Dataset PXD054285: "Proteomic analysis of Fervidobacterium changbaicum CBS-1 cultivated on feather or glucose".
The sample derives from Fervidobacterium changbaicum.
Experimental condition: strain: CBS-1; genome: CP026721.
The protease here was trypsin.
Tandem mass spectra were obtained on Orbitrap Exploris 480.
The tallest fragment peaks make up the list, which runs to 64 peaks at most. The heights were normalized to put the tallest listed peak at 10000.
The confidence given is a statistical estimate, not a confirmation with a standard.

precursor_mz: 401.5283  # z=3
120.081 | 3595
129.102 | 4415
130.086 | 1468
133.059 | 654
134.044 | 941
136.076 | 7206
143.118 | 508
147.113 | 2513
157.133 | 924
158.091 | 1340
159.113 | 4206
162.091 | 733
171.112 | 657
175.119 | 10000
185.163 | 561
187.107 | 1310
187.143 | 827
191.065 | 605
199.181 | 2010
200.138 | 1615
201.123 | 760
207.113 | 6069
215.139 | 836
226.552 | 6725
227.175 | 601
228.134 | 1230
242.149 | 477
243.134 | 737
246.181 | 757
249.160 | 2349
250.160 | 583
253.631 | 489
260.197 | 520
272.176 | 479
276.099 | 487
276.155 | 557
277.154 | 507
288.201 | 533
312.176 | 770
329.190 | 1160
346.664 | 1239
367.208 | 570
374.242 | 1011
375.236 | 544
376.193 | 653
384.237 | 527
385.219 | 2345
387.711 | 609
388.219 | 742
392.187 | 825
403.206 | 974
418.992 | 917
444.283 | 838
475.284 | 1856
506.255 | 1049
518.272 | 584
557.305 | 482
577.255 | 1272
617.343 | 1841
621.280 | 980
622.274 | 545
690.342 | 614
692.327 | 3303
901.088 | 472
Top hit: SFYIADGHHR [very strong]
PTMs: none
Theoretical neutral mass: 1201.5629 Da
Precursor mass error: +0.2 ppm
Share of listed intensity explained: 38%
Bond coverage: 6 of 9
Species: Fervidobacterium changbaicum
Peak assignments: immonium F 120.081, immonium Y 136.076, y1-NH3 158.091, y1 175.119, a2 207.113, y4^2+ 253.631, y2 312.176, y6^2+ 346.664, y7^2+ 403.206, y4 506.255, y5 621.280, y6 692.327